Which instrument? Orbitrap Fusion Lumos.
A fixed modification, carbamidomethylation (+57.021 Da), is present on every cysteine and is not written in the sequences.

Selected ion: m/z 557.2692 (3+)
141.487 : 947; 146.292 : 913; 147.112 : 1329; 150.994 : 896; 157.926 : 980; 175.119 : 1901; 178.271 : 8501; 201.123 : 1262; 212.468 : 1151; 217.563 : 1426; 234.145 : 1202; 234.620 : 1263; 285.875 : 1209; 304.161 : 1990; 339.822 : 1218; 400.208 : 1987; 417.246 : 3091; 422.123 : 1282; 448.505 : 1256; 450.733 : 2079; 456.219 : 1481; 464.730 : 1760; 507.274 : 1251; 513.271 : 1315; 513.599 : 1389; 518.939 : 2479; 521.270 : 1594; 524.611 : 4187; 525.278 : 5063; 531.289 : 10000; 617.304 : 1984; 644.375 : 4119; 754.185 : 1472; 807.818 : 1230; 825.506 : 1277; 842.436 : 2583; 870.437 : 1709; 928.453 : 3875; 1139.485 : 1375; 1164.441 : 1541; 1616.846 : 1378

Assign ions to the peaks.
175.119 -> y1 +R, 304.161 -> y2 +E, 417.246 -> y3 +L, 531.289 -> y4 +N, 644.375 -> y5 +L, 617.304 -> b5, 513.271 -> y4-18, 842.436 -> y7-98, 928.453 -> b8-98, 464.730 -> b8-98(2+), 521.270 -> b9-98(2+), 524.611 -> precursor-98(3+), 201.123 -> int SL

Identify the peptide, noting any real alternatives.
- KTHYSLS(+79.97)ELNLER: highly likely

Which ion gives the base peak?
The ion y4 accounts for m/z 531.289: the last 4 residues (NLER), charge 1+.

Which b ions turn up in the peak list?
b5.